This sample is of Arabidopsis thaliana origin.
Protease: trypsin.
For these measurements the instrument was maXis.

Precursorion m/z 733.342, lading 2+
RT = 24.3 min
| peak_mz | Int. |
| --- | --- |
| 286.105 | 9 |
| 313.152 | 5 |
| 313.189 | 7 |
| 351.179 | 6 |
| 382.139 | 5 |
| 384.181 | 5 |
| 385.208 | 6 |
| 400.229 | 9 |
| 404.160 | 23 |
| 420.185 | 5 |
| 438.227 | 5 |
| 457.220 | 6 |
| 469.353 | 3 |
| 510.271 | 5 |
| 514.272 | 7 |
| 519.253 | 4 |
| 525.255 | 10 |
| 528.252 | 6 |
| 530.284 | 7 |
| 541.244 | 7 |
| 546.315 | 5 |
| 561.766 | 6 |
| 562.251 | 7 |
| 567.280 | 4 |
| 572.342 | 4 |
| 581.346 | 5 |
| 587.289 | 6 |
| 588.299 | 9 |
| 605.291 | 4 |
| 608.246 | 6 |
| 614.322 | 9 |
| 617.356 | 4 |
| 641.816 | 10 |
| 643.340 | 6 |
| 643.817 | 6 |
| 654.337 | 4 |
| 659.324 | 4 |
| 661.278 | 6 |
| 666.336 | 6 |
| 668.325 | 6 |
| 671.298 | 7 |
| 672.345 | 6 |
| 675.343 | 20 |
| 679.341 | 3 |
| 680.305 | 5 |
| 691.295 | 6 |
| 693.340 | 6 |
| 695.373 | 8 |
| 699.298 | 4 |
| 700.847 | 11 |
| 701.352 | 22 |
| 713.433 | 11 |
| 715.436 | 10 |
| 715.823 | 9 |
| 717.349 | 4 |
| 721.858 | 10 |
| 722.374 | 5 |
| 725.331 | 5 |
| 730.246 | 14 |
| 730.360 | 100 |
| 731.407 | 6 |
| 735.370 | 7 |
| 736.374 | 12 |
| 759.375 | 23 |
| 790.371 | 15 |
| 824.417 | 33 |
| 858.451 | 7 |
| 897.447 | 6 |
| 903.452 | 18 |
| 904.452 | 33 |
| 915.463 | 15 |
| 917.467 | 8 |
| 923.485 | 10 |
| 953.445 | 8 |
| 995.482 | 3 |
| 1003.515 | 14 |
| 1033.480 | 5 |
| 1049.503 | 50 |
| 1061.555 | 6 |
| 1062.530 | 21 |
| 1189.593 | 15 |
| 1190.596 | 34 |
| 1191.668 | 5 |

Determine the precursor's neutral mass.
M = (m/z − 1.00728) × 2 = 1464.669 Da.

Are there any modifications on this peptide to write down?
Reportable modification: yes; oxidation on M1.

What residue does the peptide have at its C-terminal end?
R (arginine).

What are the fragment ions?
ion	m/z
y3	400.229
y4	514.272
y6	672.345
y7	759.375
y9	915.463
y10	1062.530
y11	1190.596
b3	404.160
b5	608.246
y6-H2O	654.337
y9-H2O	897.447
y11-NH3(2+)	587.289
precursor-CH4SO(2+)	701.352

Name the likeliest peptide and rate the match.
1. M(+15.99)QQFGVSGTNPQR (prob. 90%)

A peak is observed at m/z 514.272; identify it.
m/z 514.272 is labelled y4, which refers to the last 4 residues (NPQR), charge 1+.

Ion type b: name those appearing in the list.
b3 and b5.

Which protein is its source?
Mediator of RNA polymerase II transcription subunit 8 (MED8, Q4V3C1), residues 445 to 457 (other genes whose proteins hold it: 3).